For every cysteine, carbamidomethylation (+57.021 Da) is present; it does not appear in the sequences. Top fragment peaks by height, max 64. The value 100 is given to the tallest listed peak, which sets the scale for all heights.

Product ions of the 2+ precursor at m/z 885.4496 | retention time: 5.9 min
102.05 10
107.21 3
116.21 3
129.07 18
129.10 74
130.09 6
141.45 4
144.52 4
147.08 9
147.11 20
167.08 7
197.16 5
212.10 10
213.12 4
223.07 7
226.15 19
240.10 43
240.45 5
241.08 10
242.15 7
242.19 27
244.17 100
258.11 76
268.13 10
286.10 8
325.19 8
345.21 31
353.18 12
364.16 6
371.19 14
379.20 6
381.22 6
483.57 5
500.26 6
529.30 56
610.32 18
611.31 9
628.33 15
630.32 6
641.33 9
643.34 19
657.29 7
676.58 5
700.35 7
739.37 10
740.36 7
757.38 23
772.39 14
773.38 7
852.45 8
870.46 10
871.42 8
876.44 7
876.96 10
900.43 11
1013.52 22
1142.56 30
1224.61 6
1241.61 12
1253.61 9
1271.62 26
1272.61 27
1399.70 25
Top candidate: EQLKEELQENPSTPK
Certainty: 99%
Elemental formula: C75H124N20O29 | Matched intensity: 77% | Bond coverage: 12 of 14 | Precursor neutral mass: 1768.885 Da | Residues the ladder does not order: E1-Q2, P11-S12
Peaks accounted for: y1 147.11 | y2 244.17 | y3 345.21 | y5 529.30 | y6 643.34 | y7 772.39 | y8 900.43 | y9 1013.52 | y10 1142.56 | y11 1271.62 | y12 1399.70 | y12++ 700.35 | b2 258.11 | b3 371.19 | b5 628.33 | b6 757.38 | b7 870.46 | b10 1241.61 | y1-H2O 129.10 | y1-NH3 130.09 | y2-H2O 226.15 | y11-H2O 1253.61 | b2-H2O 240.10 | b2-NH3 241.08 | b3-H2O 353.18 | b5-H2O 610.32 | b5-NH3 611.31 | b7-H2O 852.45 | a1 102.05 | precursor-H2O++ 876.44 | int. NP 212.10 | int. LK 242.19

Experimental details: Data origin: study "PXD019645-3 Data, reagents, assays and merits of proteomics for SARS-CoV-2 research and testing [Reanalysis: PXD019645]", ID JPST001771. Conditions of this sample: material: cells. Protein cleavage by trypsin. Instrument | Orbitrap Fusion Lumos.